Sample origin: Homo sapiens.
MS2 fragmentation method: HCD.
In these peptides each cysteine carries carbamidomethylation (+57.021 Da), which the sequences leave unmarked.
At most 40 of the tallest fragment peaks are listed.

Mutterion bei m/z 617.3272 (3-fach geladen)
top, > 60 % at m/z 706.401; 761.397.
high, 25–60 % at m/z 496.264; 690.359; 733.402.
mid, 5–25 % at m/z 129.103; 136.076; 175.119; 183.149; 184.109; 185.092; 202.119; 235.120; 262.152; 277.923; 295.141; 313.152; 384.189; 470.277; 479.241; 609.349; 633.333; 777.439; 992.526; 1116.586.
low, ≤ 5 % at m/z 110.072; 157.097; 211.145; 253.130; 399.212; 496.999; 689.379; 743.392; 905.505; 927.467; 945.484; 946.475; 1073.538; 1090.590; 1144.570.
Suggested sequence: VGQ(deam)ALYGAPSQAPLPHSR 0.85 or VGQALYGAPSQAPLPHSR as its M+1 isotope 0.15
PTMs: deamidation on Q3
Calculated monoisotopic mass: 1848.9482 Da
Precursor mass error: +6.2 ppm
Matched intensity: 84%
Species: Homo sapiens
Precursor neutral mass: 1848.960 Da
Fragment ions (best match):
m/z 110.072: Imm-H
m/z 129.103: a2
m/z 136.076: Imm-Y
m/z 157.097: b2
m/z 175.119: y1
m/z 183.149: int(PL-CO)
m/z 185.092: int(PS)
m/z 211.145: int(PL)
m/z 235.120: int(PH)
m/z 262.152: y2
m/z 295.141: int(PSQ-H2O)
m/z 313.152: int(PSQ)
m/z 384.189: int(APSQ)
m/z 399.212: y3
m/z 479.241: y4-NH3
m/z 496.264: y4
m/z 609.349: y5
m/z 633.333: b6
m/z 689.379: y6-NH3
m/z 690.359: b7
m/z 706.401: y6
m/z 761.397: b8
m/z 777.439: y7
m/z 905.505: y8
m/z 927.467: b10-H2O
m/z 945.484: b10
m/z 992.526: y9
m/z 1073.538: b11
m/z 1144.570: b12